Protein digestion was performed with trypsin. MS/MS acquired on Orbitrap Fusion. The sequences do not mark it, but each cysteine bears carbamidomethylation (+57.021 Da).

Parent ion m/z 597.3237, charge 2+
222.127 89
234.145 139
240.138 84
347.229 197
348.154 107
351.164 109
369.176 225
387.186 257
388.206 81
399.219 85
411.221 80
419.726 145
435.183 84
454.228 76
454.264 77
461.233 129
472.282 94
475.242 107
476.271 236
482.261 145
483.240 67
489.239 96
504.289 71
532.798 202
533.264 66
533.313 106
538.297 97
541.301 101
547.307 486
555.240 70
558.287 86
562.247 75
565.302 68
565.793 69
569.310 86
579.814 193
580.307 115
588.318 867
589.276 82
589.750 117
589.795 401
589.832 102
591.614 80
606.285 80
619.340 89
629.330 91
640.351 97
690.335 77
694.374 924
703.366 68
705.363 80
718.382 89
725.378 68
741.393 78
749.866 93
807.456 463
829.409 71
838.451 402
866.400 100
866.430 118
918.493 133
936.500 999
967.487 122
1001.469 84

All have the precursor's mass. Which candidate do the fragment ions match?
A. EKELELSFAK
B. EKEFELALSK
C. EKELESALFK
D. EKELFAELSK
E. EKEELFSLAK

It is D, EKELFAELSK.

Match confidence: confident
Assigned peaks: 234.145 -> y2, 347.229 -> y3, 348.154 -> FAE internal, 369.176 -> b3-H2O, 387.186 -> b3, 476.271 -> y4, 482.261 -> b4-H2O, 483.240 -> b4-NH3, 532.798 -> y9(2+), 547.307 -> y5, 588.318 -> parent-H2O(2+), 629.330 -> b5-H2O, 694.374 -> y6, 718.382 -> b6, 807.456 -> y7, 829.409 -> b7-H2O, 918.493 -> y8-H2O, 936.500 -> y8